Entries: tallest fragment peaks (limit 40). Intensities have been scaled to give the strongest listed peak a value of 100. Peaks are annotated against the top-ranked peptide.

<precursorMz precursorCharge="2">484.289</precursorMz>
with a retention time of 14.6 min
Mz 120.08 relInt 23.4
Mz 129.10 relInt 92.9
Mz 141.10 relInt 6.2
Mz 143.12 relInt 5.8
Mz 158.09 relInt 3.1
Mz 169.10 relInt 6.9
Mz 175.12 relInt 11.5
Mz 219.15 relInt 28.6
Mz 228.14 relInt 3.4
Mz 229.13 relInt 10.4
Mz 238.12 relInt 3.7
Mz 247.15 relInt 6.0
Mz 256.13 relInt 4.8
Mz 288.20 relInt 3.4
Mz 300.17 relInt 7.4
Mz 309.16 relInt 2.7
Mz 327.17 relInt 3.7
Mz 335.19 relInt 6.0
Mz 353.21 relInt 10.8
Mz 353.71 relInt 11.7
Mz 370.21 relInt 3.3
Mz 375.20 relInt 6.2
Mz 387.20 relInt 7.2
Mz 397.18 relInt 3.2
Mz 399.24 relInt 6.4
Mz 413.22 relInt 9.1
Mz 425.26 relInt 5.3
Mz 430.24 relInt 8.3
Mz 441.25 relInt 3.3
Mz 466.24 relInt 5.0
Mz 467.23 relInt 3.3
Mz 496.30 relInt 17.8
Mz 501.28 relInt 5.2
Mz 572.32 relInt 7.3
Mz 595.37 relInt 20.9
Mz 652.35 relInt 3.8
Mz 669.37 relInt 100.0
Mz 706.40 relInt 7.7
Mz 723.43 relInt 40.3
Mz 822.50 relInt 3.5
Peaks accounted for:
- 669.37: y7
- 175.12: y1
- 229.13: y2-NH3
- 413.22: y4-NH3
- 430.24: y4
- 572.32: y6
- 399.24: y8^2+
- 335.19: y7^2+
- 143.12: a2
- 501.28: y5
- 256.13: APS internal
- 652.35: y7-NH3
- 327.17: AAPS internal
- 238.12: APS-H2O internal
- 158.09: y1-NH3
Putative peptide: GLKPAAPSAR (99%)
Chemical formula: C42H74N14O12 | Intensity explained: 36% | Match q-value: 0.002 | Precursor neutral mass: 966.563 Da | Peptide ends: one end was not made by the enzyme

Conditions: Taxon: Homo sapiens. The sample was digested using trypsin. The spectra come from Orbitrap Fusion Lumos, and fragmentation was by HCD.